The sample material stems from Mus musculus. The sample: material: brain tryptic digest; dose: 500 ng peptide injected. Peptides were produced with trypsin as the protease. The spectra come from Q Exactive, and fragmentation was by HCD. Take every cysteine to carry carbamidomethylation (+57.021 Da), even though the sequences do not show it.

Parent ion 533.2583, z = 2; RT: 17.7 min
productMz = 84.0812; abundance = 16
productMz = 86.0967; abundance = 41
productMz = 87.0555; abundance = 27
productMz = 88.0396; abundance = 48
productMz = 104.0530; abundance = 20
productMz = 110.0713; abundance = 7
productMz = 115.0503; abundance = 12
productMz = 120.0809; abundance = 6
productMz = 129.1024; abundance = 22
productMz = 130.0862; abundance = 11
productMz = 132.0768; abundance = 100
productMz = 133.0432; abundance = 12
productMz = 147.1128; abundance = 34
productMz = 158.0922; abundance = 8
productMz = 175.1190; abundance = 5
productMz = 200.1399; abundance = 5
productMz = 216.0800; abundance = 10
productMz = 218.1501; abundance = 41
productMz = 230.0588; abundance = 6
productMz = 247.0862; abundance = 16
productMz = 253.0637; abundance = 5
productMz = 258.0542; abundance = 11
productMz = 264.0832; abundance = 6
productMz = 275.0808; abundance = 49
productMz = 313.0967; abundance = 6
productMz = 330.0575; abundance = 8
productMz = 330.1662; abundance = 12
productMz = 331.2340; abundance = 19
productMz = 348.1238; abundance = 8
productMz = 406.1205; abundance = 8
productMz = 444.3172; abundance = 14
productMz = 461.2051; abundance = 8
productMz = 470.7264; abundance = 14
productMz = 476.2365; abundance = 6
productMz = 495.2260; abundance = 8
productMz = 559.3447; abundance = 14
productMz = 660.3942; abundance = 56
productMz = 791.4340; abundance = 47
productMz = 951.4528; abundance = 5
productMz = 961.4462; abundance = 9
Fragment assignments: [(84.0812, "imm. K-NH3"), (86.0967, "imm. L/I"), (87.0555, "a1"), (88.0396, "imm. D"), (104.0530, "imm. M"), (129.1024, "y1-H2O"), (130.0862, "y1-NH3"), (133.0432, "imm. C(cam)"), (147.1128, "y1"), (200.1399, "y2-H2O"), (218.1501, "y2"), (247.0862, "a2"), (258.0542, "b2-NH3"), (275.0808, "b2"), (330.1662, "TDL internal"), (331.2340, "y3"), (348.1238, "MTD internal"), (406.1205, "b3"), (444.3172, "y4"), (461.2051, "MTDL internal"), (476.2365, "y8²⁺"), (559.3447, "y5"), (660.3942, "y6"), (791.4340, "y7")]
Proposed peptide: NCMTDLLAK - 99%
Modifications: only the fixed ones
Calculated monoisotopic mass: 1064.4995 Da
From protein: Receptor expression-enhancing protein 5 (Reep5, Q60870)
Location: 13-21
Taxon: Mus musculus
Measured neutral mass: 1064.502 Da
Order taken from the database: none